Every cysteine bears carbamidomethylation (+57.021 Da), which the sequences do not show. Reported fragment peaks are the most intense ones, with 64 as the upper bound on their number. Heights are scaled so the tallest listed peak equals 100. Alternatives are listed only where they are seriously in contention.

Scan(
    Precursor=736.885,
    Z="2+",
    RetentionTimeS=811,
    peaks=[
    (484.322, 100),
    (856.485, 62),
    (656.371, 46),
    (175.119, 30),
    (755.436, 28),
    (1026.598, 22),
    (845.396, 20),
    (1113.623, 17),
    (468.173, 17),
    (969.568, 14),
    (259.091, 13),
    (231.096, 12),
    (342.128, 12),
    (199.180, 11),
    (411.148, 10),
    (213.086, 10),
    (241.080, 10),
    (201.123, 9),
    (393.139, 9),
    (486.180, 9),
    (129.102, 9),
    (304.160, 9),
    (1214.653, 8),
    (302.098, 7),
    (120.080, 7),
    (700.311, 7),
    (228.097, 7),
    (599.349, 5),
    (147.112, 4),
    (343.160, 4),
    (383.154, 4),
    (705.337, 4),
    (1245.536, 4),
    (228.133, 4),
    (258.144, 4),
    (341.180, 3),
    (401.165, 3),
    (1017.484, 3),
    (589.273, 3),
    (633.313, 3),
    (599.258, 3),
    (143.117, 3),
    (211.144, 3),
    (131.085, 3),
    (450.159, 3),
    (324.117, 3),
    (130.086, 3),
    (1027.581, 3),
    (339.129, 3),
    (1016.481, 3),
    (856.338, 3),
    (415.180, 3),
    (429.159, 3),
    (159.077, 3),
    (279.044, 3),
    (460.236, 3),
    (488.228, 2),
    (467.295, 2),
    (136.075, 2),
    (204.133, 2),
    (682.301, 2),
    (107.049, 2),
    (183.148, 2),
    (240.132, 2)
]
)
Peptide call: EETSGLTVGDPVLR
Chance of being right: 99%
Chemical formula: C62H105N17O24
Share of listed intensity explained: 66%
Bond coverage: 10 of 13
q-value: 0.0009
Protein: V-type proton ATPase catalytic subunit A (vatA, P54647)
Protein's organism: Dictyostelium discoideum
Neutral mass: 1471.755 Da
Peaks accounted for:
* 175.119 = y(1)+
* 201.123 = TV internal
* 213.086 = DP internal
* 231.096 = a(2)+
* 240.132 = SGL-H2O internal
* 241.080 = b(2)-H2O+
* 258.144 = SGL internal
* 259.091 = b(2)+
* 342.128 = b(3)-H2O+
* 429.159 = b(4)-H2O+
* 467.295 = y(4)-NH3+
* 484.322 = y(4)+
* 486.180 = b(5)-H2O+
* 599.349 = y(5)+
* 656.371 = y(6)+
* 700.311 = b(7)-H2O+
* 755.436 = y(7)+
* 856.485 = y(8)+
* 969.568 = y(9)+
* 1026.598 = y(10)+
* 1113.623 = y(11)+

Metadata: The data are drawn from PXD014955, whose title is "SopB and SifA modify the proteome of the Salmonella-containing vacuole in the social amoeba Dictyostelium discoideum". Species in the dataset: Dictyostelium discoideum and Salmonella enterica subsp. enterica serovar Typhimurium str. 14028S. Vacuole-enriched fractions run on NuPAGE 4-12% gel, each lane cut into 10 slices, reduced, alkylated, in-gel trypsin digestion, C18 desalting; nano-LC (EASY-nLC 1000, 15 cm C18, 30 min gradient) on Q Exactive Plus, DDA top-10 HCD. Recorded for this sample: fraction: gel slice 4. The peptides come from proteins digested with trypsin. The spectra were recorded with HCD fragmentation.